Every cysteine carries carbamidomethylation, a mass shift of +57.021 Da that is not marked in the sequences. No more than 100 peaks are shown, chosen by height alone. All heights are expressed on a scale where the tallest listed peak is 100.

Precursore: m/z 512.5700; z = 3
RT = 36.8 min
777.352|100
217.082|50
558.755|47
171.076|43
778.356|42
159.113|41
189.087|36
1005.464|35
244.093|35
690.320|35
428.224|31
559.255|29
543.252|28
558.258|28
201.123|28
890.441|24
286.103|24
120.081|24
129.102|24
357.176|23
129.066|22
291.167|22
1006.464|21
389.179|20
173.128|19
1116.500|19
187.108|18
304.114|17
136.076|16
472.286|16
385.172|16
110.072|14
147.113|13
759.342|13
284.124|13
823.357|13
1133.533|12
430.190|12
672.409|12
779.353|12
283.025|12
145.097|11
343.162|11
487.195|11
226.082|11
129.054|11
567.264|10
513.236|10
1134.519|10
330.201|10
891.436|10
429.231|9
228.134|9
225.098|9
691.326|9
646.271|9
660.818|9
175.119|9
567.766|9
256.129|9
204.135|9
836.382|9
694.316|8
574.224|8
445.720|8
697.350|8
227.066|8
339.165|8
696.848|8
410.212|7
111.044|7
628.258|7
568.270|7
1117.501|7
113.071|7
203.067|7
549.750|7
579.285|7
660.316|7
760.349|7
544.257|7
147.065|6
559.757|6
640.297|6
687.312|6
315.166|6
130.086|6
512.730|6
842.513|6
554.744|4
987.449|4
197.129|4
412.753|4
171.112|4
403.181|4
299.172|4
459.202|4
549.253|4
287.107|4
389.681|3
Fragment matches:
- 110.072: immonium H
- 120.081: immonium F
- 129.102: y1-H2O
- 130.086: y1-NH3
- 147.113: y1
- 173.128: int(IS-CO)
- 187.108: y2-NH3
- 189.087: a2
- 201.123: int(IS)
- 203.067: int(DS)
- 204.135: y2
- 217.082: b2
- 225.098: int(HS)
- 228.134: int(VQ)
- 244.093: int(QD)
- 286.103: b3-H2O
- 287.107: b3-H2O isotope
- 291.167: y3
- 304.114: b3
- 315.166: int(SVQ)
- 343.162: int(VQD)
- 357.176: int(QDI)
- 385.172: b4-H2O
- 389.179: y7 2+
- 389.681: y7 2+ isotope
- 403.181: b4
- 410.212: y4-H2O
- 428.224: y4
- 429.231: y4 isotope
- 430.190: int(DSVQ)
- 445.720: y8 2+
- 487.195: int(SFDH)
- 543.252: y5
- 544.257: y5 isotope
- 558.258: y10-H2O 2+
- 558.755: y10-NH3 2+
- 559.255: y10-NH3 2+ isotope
- 559.757: y10-NH3 2+ 2nd isotope
- 567.264: y10 2+
- 567.766: y10 2+ isotope
- 568.270: y10 2+ 2nd isotope
- 628.258: b6-H2O
- 646.271: b6
- 660.316: y12 2+
- 660.818: y12 2+ isotope
- 690.320: y6
- 691.326: y6 isotope
- 777.352: y7
- 778.356: y7 isotope
- 779.353: y7 2nd isotope
- 890.441: y8
- 891.436: y8 isotope
- 987.449: y9-H2O
- 1005.464: y9
- 1006.464: y9 isotope
- 1116.500: y10-NH3
- 1117.501: y10-NH3 isotope
- 1133.533: y10
Likeliest peptide: TDSVQDISFDHSGK
Posterior probability: 99%
Molecular formula: C64H98N18O26
Monoisotopic mass: 1534.6900 Da
Backbone bonds with an ion: 12 of 13
From protein: Platelet-activating factor acetylhydrolase IB subunit beta (PAFAH1B1, P43034)

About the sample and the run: The specimen is from Homo sapiens. Fragmented using HCD.